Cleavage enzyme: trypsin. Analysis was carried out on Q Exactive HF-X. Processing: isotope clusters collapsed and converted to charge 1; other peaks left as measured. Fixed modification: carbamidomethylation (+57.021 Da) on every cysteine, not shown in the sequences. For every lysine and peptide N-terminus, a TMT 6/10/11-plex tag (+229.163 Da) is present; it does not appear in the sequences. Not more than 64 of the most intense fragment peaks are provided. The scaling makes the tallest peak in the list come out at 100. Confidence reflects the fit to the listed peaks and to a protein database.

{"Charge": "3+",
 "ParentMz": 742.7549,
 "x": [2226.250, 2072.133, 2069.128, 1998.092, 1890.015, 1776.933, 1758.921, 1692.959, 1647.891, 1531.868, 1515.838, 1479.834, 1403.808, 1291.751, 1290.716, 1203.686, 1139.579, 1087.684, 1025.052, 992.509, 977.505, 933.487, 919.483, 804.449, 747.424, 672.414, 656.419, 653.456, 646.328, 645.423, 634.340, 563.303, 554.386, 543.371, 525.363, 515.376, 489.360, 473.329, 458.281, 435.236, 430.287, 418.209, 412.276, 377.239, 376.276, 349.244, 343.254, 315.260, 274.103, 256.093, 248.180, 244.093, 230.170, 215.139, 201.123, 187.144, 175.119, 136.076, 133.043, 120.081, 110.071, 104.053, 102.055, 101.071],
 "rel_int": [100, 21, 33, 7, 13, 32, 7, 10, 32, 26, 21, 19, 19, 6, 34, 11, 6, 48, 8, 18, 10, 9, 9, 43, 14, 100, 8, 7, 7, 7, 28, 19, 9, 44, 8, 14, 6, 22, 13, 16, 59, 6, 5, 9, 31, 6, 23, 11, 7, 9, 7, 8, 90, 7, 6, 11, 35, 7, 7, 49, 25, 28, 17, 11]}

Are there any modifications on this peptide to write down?
Nope.

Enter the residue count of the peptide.
Length: 16 residues.

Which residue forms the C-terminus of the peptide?
Residue: arginine (R).

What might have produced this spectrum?
FGEAIGMGFPVKVPYR (confidence 0.99)

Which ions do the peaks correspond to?
imm(E) (102.06), imm(M) (104.05), imm(F) (120.08), imm(Y) (136.08), y1 (175.12), tag ion (230.17), a1 (349.24), b1 (377.24), y3-NH3 (418.21), y3 (435.24), PVK internal (554.39), b3 (563.30), b4 (634.34), PVKV internal (653.46), b5 (747.42), b6 (804.45), b8 (992.51), y7 (1087.68), b9 (1139.58), y11 (1479.83), b12 (1692.96), precursor (2226.25)

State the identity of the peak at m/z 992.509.
That peak, m/z 992.509, is b8: the first 8 residues (FGEAIGMG), charge 1+.

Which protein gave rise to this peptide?
General transcription factor II-I (GTF2I, P78347), residues 880 to 895.

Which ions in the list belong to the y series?
y1, y3, y7 and y11.